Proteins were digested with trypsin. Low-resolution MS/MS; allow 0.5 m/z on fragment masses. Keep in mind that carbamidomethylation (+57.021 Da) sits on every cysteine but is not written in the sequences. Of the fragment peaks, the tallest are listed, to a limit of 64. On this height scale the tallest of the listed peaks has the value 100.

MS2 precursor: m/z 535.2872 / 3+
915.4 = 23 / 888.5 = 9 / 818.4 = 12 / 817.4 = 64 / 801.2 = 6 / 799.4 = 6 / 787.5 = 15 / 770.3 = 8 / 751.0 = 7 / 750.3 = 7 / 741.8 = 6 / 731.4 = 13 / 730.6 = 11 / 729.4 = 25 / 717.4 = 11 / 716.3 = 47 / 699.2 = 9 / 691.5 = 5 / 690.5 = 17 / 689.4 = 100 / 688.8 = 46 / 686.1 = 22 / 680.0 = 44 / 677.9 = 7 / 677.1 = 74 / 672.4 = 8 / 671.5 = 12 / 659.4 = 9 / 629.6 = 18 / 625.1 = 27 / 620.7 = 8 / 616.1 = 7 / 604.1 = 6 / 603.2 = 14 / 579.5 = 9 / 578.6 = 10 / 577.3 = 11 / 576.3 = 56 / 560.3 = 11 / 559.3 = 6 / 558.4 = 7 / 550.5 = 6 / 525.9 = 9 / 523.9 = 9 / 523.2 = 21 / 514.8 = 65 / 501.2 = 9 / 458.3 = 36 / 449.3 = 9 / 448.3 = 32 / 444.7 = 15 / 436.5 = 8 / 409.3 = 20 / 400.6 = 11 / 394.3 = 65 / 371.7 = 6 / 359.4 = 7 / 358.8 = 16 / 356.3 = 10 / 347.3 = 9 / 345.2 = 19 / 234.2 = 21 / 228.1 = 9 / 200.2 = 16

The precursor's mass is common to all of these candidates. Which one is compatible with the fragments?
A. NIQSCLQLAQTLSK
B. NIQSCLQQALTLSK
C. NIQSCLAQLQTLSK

C; NIQSCLAQLQTLSK.

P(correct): 0.99
Peaks accounted for:
- y2, 234.2
- y3, 347.3
- y4, 448.3
- y5, 576.3
- y6, 689.4
- y6++, 345.2
- y7, 817.4
- y7++, 409.3
- y8, 888.5
- y8++, 444.7
- y9++, 501.2
- y11++, 625.1
- y12++, 688.8
- b2, 228.1
- b3, 356.3
- b5, 603.2
- b6, 716.3
- b7, 787.5
- b7++, 394.3
- b8, 915.4
- b8++, 458.3
- b9++, 514.8
- b11++, 629.6
- b12++, 686.1
- b13++, 729.4
- y5-H2O, 558.4
- y7-H2O, 799.4
- y12-H2O++, 680.0
- b12-H2O++, 677.1
- a2, 200.2
- y4 iso1, 449.3
- y5 iso1, 577.3
- b5 iso1, 604.1
- y6 iso1, 690.5
- b6 iso1, 717.4
- y7 iso1, 818.4